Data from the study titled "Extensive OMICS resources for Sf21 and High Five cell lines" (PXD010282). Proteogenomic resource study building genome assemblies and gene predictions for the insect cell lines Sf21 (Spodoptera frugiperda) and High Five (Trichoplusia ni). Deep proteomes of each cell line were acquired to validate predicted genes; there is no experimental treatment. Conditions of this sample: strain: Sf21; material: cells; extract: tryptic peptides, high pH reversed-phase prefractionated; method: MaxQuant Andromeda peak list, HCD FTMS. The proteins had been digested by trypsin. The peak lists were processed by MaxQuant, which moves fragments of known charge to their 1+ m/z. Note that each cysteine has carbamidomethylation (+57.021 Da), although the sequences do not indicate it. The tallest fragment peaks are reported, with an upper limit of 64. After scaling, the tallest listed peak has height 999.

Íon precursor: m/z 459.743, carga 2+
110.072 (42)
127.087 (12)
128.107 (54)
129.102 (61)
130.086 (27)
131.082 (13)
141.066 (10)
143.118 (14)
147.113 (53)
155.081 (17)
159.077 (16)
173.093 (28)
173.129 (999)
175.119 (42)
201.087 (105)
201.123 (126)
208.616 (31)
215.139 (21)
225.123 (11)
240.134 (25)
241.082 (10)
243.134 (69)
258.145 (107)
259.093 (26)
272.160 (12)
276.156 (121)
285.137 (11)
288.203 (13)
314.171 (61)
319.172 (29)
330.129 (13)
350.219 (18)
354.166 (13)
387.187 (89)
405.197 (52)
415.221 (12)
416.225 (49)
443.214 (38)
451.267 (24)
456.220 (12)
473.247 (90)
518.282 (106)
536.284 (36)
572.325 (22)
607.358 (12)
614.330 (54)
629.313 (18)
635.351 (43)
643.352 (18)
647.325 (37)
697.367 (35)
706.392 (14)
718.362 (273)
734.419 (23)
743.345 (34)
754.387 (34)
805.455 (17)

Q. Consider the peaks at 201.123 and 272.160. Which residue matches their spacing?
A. The peaks are 71.037 apart, matching alanine (A) with residue mass 71.037.

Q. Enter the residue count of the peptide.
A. It contains 8 residues.

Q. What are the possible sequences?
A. SIAELEEK
How sure: 99%

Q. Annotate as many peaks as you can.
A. 129.102 (y1-H2O+), 130.086 (y1-NH3+), 147.113 (y1+), 173.093 (internal-AE-CO), 173.129 (a2+), 201.087 (internal-AE), 201.123 (b2+), 215.139 (internal-EL-CO), 225.123 (internal-EL-H2O), 241.082 (internal-EE-H2O), 243.134 (internal-EL), 258.145 (y2-H2O+), 259.093 (internal-EE), 272.160 (b3+), 276.156 (y2+), 314.171 (internal-IAE), 387.187 (y3-H2O+), 405.197 (y3+), 416.225 (y7++), 443.214 (internal-AELE), 518.282 (y4+), 629.313 (y5-H2O+), 647.325 (y5+), 718.362 (y6+)

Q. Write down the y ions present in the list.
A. y1, y2, y3, y4, y5, y6 and y7.